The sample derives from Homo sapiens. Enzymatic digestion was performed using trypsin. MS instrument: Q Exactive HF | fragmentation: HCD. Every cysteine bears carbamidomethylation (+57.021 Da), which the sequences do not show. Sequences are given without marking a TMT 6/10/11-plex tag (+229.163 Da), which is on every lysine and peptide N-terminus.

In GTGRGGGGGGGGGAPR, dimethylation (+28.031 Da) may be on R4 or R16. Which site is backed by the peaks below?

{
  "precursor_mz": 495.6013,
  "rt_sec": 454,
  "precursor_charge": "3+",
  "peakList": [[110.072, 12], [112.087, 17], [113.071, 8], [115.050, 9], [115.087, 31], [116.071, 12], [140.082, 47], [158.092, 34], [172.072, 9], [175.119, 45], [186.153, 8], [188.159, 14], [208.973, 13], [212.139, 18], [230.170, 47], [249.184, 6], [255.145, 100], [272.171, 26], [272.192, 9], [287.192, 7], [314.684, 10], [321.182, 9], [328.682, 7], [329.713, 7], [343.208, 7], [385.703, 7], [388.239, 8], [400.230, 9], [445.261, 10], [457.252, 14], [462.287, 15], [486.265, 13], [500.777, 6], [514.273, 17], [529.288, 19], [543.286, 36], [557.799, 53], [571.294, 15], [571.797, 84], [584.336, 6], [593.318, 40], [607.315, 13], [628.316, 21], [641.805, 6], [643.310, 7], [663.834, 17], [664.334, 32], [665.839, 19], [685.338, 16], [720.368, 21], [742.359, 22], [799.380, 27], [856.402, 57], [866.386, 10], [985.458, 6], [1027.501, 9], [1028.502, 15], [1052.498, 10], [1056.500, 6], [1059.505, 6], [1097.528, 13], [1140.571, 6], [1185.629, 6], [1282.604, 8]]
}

Looking at y1 at 175.119, b13++ at 571.797 and y12 at 856.402, the match is with R4, not with R16. The site turns out to be R4: GTGR[+28.0313]GGGGGGGGGAPR.

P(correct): 90%
Peak labels: 112.087: imm(R-NH3) | 115.050: internal-GG | 158.092: y1-NH3 | 172.072: internal-GGG | 175.119: y1 | 230.170: whole tag | 255.145: y2-NH3 | 272.171: y2 | 287.192: b1 | 343.208: y3 | 388.239: b2 | 400.230: y4 | 445.261: b3 | 457.252: y5 | 486.265: b10++ | 514.273: y6 | 543.286: b12++ | 571.294: y7 | 571.797: b13++ | 607.315: b14++ | 628.316: y8 | 685.338: y9 | 742.359: y10 | 799.380: y11 | 856.402: y12